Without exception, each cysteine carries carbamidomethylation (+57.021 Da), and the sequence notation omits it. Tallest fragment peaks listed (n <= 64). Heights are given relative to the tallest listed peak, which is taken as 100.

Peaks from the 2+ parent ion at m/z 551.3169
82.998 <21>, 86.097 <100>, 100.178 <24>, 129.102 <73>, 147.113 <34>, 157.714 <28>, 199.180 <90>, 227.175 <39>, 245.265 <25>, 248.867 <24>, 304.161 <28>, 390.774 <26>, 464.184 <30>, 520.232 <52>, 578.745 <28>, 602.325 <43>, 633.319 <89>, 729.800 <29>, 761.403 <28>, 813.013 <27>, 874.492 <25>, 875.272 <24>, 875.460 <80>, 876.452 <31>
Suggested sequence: IINKISEER (0.99)
Monoisotopic mass: 1100.6190 Da
Matched intensity: 51%
Bonds covered: 5 of 8
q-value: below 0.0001
Protein: lipoate--protein ligase (BATR1942_02735, A0ABM5LUJ0)
Location: 227-235
Protein's organism: Bacillus atrophaeus
Stretches of unproven order: S6-E7, E8-R9
Marked peaks:
82.998 <21> (none), 86.097 <100> (L/I immonium), 100.178 <24> (none), 129.102 <73> (none), 147.113 <34> (none), 157.714 <28> (none), 199.180 <90> (a2), 227.175 <39> (b2), 245.265 <25> (none), 248.867 <24> (none), 304.161 <28> (y2), 390.774 <26> (none), 464.184 <30> (none), 520.232 <52> (y4), 578.745 <28> (none), 602.325 <43> (none), 633.319 <89> (y5), 729.800 <29> (none), 761.403 <28> (y6), 813.013 <27> (none), 874.492 <25> (none), 875.272 <24> (none), 875.460 <80> (y7), 876.452 <31> (none)

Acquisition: Species of origin: Bacillus atrophaeus ATCC 9372. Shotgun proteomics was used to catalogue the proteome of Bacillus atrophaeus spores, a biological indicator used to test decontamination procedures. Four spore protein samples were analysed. Sample conditions: strain: ATCC 9372; material: spores; extract: SDS-PAGE single band, trypsin digest. The digestion used trypsin. Source instrument: Q Exactive HF.